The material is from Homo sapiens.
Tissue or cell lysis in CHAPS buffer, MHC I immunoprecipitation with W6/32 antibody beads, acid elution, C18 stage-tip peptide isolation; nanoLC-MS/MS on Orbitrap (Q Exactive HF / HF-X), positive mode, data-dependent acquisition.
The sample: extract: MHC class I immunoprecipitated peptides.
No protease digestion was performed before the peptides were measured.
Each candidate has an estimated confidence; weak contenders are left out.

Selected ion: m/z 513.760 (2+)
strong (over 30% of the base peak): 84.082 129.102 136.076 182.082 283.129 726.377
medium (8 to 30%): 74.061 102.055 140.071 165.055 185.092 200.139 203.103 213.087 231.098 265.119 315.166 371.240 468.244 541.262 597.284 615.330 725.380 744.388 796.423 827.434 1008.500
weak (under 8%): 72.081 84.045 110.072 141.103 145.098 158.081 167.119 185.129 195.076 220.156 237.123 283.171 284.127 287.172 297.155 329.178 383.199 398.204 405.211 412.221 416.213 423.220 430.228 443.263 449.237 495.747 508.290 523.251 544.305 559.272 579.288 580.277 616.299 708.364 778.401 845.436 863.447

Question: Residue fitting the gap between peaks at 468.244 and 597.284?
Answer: Taking the difference yields 129.040, in agreement with glutamate (E), residue mass 129.043.

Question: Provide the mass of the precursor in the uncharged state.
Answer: Subtract 1.00728 from the m/z and multiply the result by 2: 1025.505 Da.

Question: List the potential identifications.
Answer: ETAKEGKTY
Match confidence: 99%

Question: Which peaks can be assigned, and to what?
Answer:
- 74.061: immonium T
- 84.045: immonium E-H2O
- 84.082: immonium K-NH3
- 102.055: a1
- 136.076: immonium Y
- 182.082: y1
- 200.139: int. AK
- 203.103: a2
- 213.087: b2-H2O
- 231.098: b2
- 265.119: y2-H2O
- 283.129: y2
- 284.127: b3-H2O
- 287.172: int. GKT
- 297.155: int. KEG-H2O
- 315.166: int. KEG
- 412.221: b4-H2O
- 416.213: int. EGKT
- 423.220: b8²⁺
- 430.228: b4
- 443.263: int. KEGK
- 449.237: y8²⁺
- 468.244: y4
- 541.262: b5-H2O
- 559.272: b5
- 597.284: y5
- 616.299: b6
- 708.364: y6-NH3
- 725.380: y6
- 726.377: b7-H2O
- 744.388: b7
- 778.401: y7-H2O
- 796.423: y7
- 827.434: b8-H2O
- 845.436: b8

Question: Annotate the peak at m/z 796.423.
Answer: The peak at m/z 796.423 comes from y7, that is, the last 7 residues (AKEGKTY), charge 1+.

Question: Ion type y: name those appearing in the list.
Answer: y1, y2, y4, y5, y6, y7 and y8.

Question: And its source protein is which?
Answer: Zinc finger protein 362 (ZNF362, Q5T0B9), residues 219 to 227.